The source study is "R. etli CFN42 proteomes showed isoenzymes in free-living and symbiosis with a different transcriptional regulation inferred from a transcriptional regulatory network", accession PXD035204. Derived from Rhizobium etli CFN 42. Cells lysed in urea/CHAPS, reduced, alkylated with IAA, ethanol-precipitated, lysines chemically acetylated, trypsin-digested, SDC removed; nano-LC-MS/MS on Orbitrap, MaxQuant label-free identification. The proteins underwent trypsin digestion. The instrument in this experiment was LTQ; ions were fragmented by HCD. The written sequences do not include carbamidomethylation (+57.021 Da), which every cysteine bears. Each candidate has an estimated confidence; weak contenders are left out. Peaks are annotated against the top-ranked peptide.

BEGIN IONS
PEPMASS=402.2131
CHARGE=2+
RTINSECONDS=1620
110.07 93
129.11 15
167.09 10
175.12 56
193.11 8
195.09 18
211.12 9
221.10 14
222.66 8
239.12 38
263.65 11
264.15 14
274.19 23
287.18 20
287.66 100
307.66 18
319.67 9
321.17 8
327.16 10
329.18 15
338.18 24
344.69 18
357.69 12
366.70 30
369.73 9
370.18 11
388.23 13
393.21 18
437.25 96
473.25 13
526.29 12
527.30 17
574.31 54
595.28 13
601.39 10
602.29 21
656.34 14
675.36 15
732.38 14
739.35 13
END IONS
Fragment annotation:
175.12	y1 +R
274.19	y2 +V
437.25	y3 +Y
574.31	y4 +H
287.66	y4^2
675.36	y5 +T
338.18	y5^2
732.38	y6 +G
366.70	y6^2
329.18	y5-H2O^2
357.69	y6-H2O^2
393.21	precursor-H2O^2
211.12	internal TH-CO
221.10	internal TH-H2O
239.12	internal TH
110.07	H immonium
Call: AGTHYVR, 0.99
Modifications: none; Mass error: +3.8 ppm; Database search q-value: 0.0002; Neutral mass: 802.412 Da; Residues whose order the peaks leave open: none